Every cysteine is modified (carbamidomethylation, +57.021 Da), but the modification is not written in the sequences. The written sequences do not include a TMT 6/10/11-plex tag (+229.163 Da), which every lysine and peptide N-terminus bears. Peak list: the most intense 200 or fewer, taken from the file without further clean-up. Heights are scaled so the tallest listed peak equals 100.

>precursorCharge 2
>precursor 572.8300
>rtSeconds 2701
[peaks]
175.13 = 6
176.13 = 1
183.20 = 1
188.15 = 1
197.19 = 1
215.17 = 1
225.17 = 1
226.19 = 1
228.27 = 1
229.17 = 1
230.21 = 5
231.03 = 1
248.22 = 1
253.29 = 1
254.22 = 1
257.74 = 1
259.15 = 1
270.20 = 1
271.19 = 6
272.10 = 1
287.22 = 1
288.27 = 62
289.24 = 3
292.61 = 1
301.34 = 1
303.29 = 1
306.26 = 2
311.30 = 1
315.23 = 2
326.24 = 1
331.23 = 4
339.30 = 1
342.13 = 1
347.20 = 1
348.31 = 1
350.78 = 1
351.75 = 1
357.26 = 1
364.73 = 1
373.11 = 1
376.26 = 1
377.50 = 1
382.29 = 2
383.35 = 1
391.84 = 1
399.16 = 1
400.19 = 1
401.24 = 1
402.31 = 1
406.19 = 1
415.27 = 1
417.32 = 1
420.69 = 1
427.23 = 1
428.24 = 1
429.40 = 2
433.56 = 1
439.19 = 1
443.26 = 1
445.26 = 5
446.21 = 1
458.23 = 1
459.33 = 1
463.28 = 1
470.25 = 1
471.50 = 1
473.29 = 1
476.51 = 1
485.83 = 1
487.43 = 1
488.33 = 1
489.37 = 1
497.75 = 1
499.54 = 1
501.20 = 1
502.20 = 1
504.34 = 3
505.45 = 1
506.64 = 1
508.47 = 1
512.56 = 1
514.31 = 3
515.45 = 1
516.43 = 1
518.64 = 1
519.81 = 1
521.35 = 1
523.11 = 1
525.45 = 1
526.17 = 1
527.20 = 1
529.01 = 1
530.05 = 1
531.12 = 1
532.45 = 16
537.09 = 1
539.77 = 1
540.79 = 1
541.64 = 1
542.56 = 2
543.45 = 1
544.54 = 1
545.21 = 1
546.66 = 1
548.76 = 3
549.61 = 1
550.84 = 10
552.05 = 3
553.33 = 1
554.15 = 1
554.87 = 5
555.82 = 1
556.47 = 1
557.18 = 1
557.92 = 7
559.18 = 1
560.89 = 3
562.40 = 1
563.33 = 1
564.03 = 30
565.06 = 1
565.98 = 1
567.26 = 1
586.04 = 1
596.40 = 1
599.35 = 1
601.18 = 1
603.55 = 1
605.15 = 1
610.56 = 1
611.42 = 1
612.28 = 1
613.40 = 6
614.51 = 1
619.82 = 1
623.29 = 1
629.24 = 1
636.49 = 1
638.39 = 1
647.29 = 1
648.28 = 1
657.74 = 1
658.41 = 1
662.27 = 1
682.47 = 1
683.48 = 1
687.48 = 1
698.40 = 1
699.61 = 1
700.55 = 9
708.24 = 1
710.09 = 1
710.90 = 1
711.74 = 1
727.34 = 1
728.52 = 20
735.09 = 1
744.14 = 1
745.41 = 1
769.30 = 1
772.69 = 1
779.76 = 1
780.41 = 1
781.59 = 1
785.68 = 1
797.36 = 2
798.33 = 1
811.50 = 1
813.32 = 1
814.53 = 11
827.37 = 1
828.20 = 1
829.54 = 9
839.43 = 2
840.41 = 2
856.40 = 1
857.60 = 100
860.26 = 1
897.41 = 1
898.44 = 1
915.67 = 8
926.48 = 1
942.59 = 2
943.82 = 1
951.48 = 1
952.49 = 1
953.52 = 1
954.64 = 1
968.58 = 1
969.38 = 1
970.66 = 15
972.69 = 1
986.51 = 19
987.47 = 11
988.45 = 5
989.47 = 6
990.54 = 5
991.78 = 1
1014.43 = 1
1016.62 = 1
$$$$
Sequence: TNSPVELR 99%
PTMs: only the fixed ones
Chemical formula: C46[13C]4H86N13[15N]O16
Monoisotopic mass: 1143.6451 Da
Intensity explained: 61%
From protein: HLA class II histocompatibility antigen, DR alpha chain (HLA-DRA, P01903)
Measured neutral mass: 1143.645 Da
Cleavage: one end was not made by the enzyme
Assignments: 175.13 is y1, 288.27 is y2, 613.40 is y5, 700.55 is y6, 814.53 is y7, 331.23 is b1, 445.26 is b2, 532.45 is b3, 728.52 is b5, 857.60 is b6, 970.66 is b7, 271.19 is y2-NH3, 514.31 is b3-H2O, 504.34 is a3, 829.54 is a6, 564.03 is prec-H2O++, 446.21 is b2 isotope, 515.45 is b3-H2O isotope, 614.51 is y5 isotope

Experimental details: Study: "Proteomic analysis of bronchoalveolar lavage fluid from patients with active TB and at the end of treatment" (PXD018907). The material is from Homo sapiens. Recorded for this sample: material: bronchoalveolar lavage fluid supernatant; mixed groups: active TB pretreatment and end of treatment in one TMT set; extract: albumin and IgG depleted, C18 StageTip fractionated peptides; fraction: fraction 3. Cleavage enzyme: trypsin. Run on Orbitrap Fusion Lumos, fragmented with CID. Fragment masses are of low resolution, good to about 0.5 m/z.